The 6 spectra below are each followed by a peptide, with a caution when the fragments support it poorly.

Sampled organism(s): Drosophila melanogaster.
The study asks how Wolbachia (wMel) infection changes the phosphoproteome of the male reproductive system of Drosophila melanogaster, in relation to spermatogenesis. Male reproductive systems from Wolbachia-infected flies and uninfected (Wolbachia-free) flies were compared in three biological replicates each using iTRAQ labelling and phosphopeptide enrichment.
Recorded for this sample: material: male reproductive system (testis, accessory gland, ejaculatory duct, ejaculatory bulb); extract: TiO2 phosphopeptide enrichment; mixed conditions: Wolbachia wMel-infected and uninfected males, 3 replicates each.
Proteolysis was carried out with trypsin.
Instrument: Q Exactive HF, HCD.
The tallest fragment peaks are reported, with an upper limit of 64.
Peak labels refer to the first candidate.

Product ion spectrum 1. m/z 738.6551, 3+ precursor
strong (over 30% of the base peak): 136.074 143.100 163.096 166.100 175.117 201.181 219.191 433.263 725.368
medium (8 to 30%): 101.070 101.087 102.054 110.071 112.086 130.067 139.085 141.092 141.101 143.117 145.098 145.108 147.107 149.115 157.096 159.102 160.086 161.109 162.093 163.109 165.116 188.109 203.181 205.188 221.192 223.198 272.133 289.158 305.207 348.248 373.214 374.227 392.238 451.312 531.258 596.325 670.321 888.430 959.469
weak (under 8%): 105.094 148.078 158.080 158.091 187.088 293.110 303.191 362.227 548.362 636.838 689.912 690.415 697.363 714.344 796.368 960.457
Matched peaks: imm. Q = 101.070 | imm. E = 102.054 | imm. R-NH3 = 112.086 | imm. Y = 136.074 | y1-NH3 = 158.091 | y1 = 175.117 | cleaved tag = 305.207 | y3 = 373.214 | b1 = 433.263 | b2 = 596.325 | a3 = 697.363 | y7-H3PO4 = 714.344 | b3 = 725.368 | b4 = 888.430 | b5 = 959.469
Rank 1: (itraq8)-QYEYAVDNDGNTS(ph)PTR
Estimated probability: 85%
Other candidates: (itraq8)-QYEYAVDNDGNT(ph)SPTR 10%
PTMs: an iTRAQ 8-plex tag on the N-terminus and phosphorylation on S13

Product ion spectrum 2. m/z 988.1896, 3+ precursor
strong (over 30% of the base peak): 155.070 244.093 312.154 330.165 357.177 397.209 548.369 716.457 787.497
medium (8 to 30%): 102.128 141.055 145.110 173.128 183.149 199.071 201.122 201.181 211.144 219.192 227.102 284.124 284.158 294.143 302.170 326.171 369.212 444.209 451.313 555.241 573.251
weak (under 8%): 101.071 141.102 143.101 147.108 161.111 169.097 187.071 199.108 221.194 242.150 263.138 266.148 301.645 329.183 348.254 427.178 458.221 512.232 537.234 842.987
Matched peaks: imm. Q = 101.071 | internal AP-CO = 141.102 | internal AP = 169.097 | internal SL-CO = 173.128 | internal IP-CO = 183.149 | internal AD = 187.071 | b2-H2O = 199.071 | internal PE-CO = 199.108 | internal SL = 201.122 | internal IP = 211.144 | internal PE = 227.102 | internal LQ = 242.150 | internal QD = 244.093 | internal PAP = 266.148 | internal ADP = 284.124 | a3 = 302.170 | b3-H2O = 312.154 | internal DIP = 326.171 | internal SLQ = 329.183 | b3 = 330.165 | internal LQD = 357.177 | internal PLAD = 397.209 | internal SLQD = 444.209 | y1 = 451.313 | b4 = 458.221 | y2 = 548.369 | b5-H2O = 555.241 | b5 = 573.251 | y4 = 716.457 | y5 = 787.497
Rank 1: (ac)-SSLQDIPLADPEGLSVEGPEVAPAPK(itraq8)
Estimated probability: 90%
PTMs: acetylation on the N-terminus and an iTRAQ 8-plex tag on K26

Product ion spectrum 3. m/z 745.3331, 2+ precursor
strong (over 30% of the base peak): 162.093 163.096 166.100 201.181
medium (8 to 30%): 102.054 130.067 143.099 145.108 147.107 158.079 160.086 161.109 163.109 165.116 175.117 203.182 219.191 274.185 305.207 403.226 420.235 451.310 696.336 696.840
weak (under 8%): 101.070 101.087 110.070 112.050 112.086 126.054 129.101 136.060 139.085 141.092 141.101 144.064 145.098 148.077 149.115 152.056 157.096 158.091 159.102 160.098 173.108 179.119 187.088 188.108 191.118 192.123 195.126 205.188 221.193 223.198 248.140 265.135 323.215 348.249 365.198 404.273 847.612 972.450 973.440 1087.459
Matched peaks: imm. E = 102.054 | imm. H = 110.070 | imm. R-NH3 = 112.086 | y1-NH3 = 158.091 | y1 = 175.117 | y2 = 274.185 | y3 = 403.226 | b1 = 420.235 | precursor-H3PO4^2 = 696.336 | precursor-H3PO4^2 13C = 696.840 | y8-H3PO4 = 972.450
Rank 1: (itraq8)-DTHS(ph)FDEVR
Estimated probability: 65%
Other candidates: (itraq8)-DT(ph)HSFDEVR 25%

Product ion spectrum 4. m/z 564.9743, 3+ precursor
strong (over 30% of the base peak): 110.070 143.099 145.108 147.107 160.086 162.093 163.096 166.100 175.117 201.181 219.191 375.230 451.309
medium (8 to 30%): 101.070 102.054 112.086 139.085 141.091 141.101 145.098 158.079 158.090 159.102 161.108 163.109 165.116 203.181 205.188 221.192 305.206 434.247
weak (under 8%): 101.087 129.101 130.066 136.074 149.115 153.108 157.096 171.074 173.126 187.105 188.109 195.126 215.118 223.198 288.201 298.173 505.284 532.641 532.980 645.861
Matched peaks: imm. E = 102.054 | imm. R-NH3 = 112.086 | y1-NH3 = 158.090 | y1 = 175.117 | y2 = 288.201 | cleaved tag = 305.206 | y3 = 375.230 | b1 = 434.247 | b2 = 505.284
Rank 1: (itraq8)-EAVS(ph)K(itraq8)DSLR
Estimated probability: 55%

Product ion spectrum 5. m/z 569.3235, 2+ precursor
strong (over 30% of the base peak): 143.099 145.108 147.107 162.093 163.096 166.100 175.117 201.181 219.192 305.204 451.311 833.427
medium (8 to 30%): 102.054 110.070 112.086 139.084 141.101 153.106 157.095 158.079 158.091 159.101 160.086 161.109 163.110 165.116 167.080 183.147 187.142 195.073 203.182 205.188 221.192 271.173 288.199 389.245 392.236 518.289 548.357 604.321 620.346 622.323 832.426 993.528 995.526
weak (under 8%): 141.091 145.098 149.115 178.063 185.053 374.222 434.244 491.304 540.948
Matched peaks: imm. E = 102.054 | imm. R-NH3 = 112.086 | y1-NH3 = 158.091 | y1 = 175.117 | y2-NH3 = 271.173 | y2 = 288.199 | y3 = 389.245 | b1 = 392.236 | b2 = 491.304 | y4 = 518.289 | b3 = 620.346 | b5-H2O = 832.426
Rank 1: (itraq8)-SVEETLR
Estimated probability: 70%

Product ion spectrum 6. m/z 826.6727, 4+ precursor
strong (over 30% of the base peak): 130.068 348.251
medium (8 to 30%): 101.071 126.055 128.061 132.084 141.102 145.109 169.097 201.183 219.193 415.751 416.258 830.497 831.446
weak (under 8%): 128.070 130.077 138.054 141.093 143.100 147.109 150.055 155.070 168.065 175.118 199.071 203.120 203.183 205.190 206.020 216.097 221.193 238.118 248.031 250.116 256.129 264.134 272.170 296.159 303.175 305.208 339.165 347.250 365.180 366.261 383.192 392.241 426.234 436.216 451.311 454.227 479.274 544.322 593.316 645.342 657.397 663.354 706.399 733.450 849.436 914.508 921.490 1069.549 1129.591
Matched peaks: cleaved tag = 305.208 | b1 = 392.241 | y5^2 = 415.751 | y1 = 451.311 | b2 = 479.274 | b4-H2O = 645.342 | b4 = 663.354 | y4 = 733.450 | y5 = 830.497 | b6 = 831.446 | y20^2 = 1069.549 | y9-NH3 = 1129.591
Rank 1: (itraq8)-SSPSPAPAS(ph)PTTAAPPTSAPASSAPPANK(itraq8)
Estimated probability: 40%
Other candidates: (itraq8)-SSPSPAPASPTTAAPPTSAPAS(ph)SAPPANK(itraq8) 10%; (itraq8)-SSPSPAPASPTTAAPPTSAPASS(ph)APPANK(itraq8) 10%; (itraq8)-SSPSPAPASPTTAAPPTS(ph)APASSAPPANK(itraq8) 10%